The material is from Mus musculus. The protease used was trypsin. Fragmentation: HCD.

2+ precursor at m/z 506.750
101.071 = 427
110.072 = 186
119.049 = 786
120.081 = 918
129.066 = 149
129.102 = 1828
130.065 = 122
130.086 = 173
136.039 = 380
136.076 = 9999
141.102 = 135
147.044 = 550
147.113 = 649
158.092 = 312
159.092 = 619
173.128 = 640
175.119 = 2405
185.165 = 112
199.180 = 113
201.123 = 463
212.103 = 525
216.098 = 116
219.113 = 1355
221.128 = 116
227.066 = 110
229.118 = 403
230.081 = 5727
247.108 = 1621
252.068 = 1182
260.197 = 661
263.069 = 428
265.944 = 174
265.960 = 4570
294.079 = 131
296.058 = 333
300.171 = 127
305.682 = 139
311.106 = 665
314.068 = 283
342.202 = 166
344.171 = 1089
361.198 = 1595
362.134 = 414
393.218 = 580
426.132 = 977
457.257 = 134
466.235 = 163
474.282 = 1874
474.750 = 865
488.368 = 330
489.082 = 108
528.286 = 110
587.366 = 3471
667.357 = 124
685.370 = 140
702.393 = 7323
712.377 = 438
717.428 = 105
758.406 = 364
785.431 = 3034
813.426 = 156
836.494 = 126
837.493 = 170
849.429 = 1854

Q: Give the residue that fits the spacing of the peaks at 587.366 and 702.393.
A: They sit 115.027 apart, and that matches aspartate (D) (residue mass 115.027).

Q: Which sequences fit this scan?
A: YM(ox)DLLWR (0.99)

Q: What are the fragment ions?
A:
136.076: Y immonium
158.092: y1-NH3
159.092: W immonium
175.119: y1
201.123: int. DL-CO
229.118: int. DL
247.108: b2-CH4SO
263.069: int. M(ox)D
300.171: int. LW
311.106: b2
342.202: int. DLL
344.171: y2-NH3
361.198: y2
362.134: b3-CH4SO
426.132: b3
457.257: y3-NH3
474.282: y3
474.750: prec-CH4SO++
587.366: y4
685.370: y5-NH3
702.393: y5
785.431: y6-CH4SO
849.429: y6

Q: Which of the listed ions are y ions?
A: y1, y2, y3, y4, y5 and y6.